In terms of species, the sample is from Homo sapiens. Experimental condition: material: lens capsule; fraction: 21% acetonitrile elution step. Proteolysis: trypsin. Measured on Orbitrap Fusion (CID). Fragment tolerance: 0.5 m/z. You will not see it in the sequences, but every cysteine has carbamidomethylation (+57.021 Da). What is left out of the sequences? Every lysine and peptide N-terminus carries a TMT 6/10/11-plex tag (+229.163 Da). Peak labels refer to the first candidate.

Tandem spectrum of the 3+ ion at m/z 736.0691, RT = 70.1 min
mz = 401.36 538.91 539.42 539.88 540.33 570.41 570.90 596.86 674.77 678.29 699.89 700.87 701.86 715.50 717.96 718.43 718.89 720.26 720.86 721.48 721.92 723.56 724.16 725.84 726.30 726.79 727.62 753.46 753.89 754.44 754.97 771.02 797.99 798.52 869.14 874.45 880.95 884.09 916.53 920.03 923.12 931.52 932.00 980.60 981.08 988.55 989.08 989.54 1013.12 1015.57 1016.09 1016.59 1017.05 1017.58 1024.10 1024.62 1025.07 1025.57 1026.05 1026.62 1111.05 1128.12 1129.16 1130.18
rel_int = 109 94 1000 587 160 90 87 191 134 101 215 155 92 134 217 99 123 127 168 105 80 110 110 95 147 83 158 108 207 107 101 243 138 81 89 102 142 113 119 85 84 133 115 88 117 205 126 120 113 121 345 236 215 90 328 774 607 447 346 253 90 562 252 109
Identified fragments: y8 2+ (539.42); y11 2+ +LED (717.96); y15 2+ (932.00); b3 +NNL (570.90); b5 +EA (771.02); b6 +L (884.09); b7 +E (1013.12); b8 +D (1128.12); b14 2+ (980.60); b15 2+ +A (1016.09); b8 13C (1129.16)
Candidate: NNLEALEDFEKAAGAR (confidence 0.99)
Elemental formula: C90[13C]8H158N24[15N]2O31; Theoretical neutral mass: 2205.1795 Da; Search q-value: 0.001; Measured neutral mass: 2205.185 Da